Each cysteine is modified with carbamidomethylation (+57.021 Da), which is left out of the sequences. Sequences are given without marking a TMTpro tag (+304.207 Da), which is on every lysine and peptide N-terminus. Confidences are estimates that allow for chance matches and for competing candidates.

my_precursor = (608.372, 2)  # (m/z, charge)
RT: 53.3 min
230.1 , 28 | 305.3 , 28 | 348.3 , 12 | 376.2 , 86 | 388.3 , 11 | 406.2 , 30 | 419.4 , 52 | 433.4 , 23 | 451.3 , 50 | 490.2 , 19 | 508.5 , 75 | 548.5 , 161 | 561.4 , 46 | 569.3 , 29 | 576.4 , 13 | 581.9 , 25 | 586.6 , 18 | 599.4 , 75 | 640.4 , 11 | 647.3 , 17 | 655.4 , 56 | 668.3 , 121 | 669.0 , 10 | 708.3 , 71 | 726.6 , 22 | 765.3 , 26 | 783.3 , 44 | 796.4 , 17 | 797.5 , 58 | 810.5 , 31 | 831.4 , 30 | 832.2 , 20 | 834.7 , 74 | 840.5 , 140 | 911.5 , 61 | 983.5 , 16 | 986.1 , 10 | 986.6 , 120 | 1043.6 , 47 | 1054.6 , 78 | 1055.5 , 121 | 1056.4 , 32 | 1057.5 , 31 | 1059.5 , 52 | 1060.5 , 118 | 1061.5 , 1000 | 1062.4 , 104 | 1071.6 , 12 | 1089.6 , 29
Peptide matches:
1. GAGAFGK | leaning
Fragment annotation:
230.1 , 28 <unknown> | 305.3 , 28 <unknown> | 348.3 , 12 <unknown> | 376.2 , 86 <unknown> | 388.3 , 11 <unknown> | 406.2 , 30 <unknown> | 419.4 , 52 <unknown> | 433.4 , 23 <unknown> | 451.3 , 50 <y1> | 490.2 , 19 <unknown> | 508.5 , 75 <y2> | 548.5 , 161 <unknown> | 561.4 , 46 <b4> | 569.3 , 29 <unknown> | 576.4 , 13 <unknown> | 581.9 , 25 <unknown> | 586.6 , 18 <unknown> | 599.4 , 75 <precursor-H2O^2> | 640.4 , 11 <unknown> | 647.3 , 17 <unknown> | 655.4 , 56 <y3> | 668.3 , 121 <unknown> | 669.0 , 10 <unknown> | 708.3 , 71 <b5> | 726.6 , 22 <y4> | 765.3 , 26 <b6> | 783.3 , 44 <y5> | 796.4 , 17 <unknown> | 797.5 , 58 <unknown> | 810.5 , 31 <unknown> | 831.4 , 30 <unknown> | 832.2 , 20 <unknown> | 834.7 , 74 <unknown> | 840.5 , 140 <unknown> | 911.5 , 61 <unknown> | 983.5 , 16 <unknown> | 986.1 , 10 <unknown> | 986.6 , 120 <unknown> | 1043.6 , 47 <unknown> | 1054.6 , 78 <unknown> | 1055.5 , 121 <unknown> | 1056.4 , 32 <unknown> | 1057.5 , 31 <unknown> | 1059.5 , 52 <unknown> | 1060.5 , 118 <unknown> | 1061.5 , 1000 <unknown> | 1062.4 , 104 <unknown> | 1071.6 , 12 <unknown> | 1089.6 , 29 <unknown>

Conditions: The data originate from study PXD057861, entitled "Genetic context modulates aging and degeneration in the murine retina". The sample material stems from Mus musculus. Sample details: material: retina; mixed conditions: nine mouse strains at 4, 12 and 18 months, both sexes, plus pooled carrier channel. Enzymatic digestion was performed using trypsin. MS instrument: Orbitrap Eclipse | fragmentation: CID. Expect fragment mass errors of up to 0.5 m/z.